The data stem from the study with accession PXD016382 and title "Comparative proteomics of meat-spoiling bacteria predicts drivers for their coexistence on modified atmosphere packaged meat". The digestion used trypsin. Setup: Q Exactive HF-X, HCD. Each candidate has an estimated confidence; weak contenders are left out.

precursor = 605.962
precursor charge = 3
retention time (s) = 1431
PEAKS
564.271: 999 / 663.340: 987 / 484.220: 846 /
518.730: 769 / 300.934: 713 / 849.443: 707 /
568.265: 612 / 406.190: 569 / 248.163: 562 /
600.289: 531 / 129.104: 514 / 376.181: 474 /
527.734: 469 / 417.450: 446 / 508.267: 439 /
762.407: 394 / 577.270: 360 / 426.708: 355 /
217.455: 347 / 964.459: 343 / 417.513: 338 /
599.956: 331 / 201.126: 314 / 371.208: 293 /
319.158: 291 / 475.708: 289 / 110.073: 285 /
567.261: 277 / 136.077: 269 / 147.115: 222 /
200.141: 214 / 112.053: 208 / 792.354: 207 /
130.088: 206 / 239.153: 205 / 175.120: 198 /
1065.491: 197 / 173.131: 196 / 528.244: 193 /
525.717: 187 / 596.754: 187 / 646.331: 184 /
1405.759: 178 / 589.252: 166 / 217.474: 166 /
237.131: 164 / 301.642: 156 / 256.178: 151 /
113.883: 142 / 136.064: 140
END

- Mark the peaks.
  147.115 (y1 +K); 248.163 (y2 +T); 564.271 (y5 +SND); 663.340 (y6 +V); 762.407 (y7 +V); 849.443 (y8 +S); 964.459 (y9 +D); 1065.491 (y10 +T); 256.178 (b2 +VR); 371.208 (b3 +N[+0.9840]); 508.267 (b4 +H); 319.158 (b5++ +E); 376.181 (b6++ +N); 426.708 (b7++ +T); 484.220 (b8++ +D); 527.734 (b9++ +S); 577.270 (b10++ +V); 129.104 (y1-H2O); 130.088 (y1-NH3); 239.153 (b2-NH3); 475.708 (b8-NH3++); 518.730 (b9-H2O++); 568.265 (b10-H2O++); 599.956 (prec-H2O+++); 600.289 (prec-NH3+++); 110.073 (immonium H)

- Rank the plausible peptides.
  VRN[+0.9840]HENTDSVVSNDTK
Reliability: near certain

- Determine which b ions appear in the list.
  b2, b3, b4, b5, b6, b7, b8, b9 and b10.

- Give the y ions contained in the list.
  y1, y2, y5, y6, y7, y8, y9 and y10.